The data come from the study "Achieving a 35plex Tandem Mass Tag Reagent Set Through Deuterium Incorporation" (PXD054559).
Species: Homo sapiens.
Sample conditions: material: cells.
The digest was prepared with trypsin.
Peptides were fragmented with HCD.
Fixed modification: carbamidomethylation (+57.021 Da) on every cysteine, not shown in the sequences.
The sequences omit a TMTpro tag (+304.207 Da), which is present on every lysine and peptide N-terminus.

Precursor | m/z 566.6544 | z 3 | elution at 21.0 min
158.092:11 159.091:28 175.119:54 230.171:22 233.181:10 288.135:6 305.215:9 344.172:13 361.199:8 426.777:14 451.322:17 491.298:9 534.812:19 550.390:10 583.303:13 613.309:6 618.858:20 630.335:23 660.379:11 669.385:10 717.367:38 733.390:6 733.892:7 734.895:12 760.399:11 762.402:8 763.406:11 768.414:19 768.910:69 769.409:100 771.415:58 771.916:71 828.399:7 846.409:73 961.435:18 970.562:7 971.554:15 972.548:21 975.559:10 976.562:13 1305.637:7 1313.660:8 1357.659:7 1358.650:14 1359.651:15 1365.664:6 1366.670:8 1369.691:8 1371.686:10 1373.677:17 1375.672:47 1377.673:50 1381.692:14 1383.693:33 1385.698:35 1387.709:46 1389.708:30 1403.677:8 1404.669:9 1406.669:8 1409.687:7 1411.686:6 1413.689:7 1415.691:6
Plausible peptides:
* KDESPATWR - firm
Calculated monoisotopic mass: 1696.9394 Da; Error: +1.2 ppm; Intensity explained: 29%; Bonds covered: 7 of 8; Neutral mass: 1696.941 Da; Order not fixed by the main ion series: P5-A6
Interpreted peaks: 846.409: y7, 175.119: y1, 717.367: y6, 159.091: imm(W), 630.335: y5, 618.858: b6²⁺, 534.812: b4²⁺, 961.435: y8, 426.777: b2²⁺, 344.172: y2-NH3, 660.379: b7-H2O²⁺, 158.092: y1-NH3, 669.385: b7²⁺, 305.215: intact tag, 491.298: b3²⁺, 361.199: y2, 828.399: y7-H2O, 613.309: y5-NH3